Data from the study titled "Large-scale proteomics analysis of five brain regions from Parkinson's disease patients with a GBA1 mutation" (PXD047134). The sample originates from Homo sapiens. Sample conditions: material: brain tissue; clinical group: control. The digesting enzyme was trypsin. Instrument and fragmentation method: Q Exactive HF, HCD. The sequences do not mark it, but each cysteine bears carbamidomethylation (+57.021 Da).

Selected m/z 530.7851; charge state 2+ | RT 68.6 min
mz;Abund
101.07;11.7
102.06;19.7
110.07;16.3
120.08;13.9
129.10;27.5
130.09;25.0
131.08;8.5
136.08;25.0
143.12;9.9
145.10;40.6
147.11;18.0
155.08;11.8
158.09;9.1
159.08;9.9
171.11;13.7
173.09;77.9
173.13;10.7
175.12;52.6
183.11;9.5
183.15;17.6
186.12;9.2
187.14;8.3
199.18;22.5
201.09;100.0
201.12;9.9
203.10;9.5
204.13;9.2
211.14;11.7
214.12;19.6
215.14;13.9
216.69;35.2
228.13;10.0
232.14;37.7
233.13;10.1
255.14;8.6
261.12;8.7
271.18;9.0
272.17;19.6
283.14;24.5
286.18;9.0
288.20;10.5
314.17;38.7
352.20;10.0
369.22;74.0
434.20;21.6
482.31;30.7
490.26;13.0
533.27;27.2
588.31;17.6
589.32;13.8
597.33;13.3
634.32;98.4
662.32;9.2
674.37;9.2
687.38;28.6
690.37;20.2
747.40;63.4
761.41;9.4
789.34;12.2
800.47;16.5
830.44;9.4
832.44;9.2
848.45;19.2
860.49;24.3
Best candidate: AEIITVSDGR - high
Monoisotopic mass: 1059.5560 Da
Matched intensity: 41%
Backbone bonds with an ion: 7 of 9
Organism: Homo sapiens
Neutral mass: 1059.556 Da
Order not shown by the fragments: A1-E2, S7-D8
Explained peaks:
102.06	imm E
158.09	y(1)-17
173.09	a(2)
175.12	y(1)
201.09	b(2)
232.14	y(2)
286.18	a(3)
314.17	b(3)
434.20	y(4)
533.27	y(5)
634.32	y(6)
747.40	y(7)
860.49	y(8)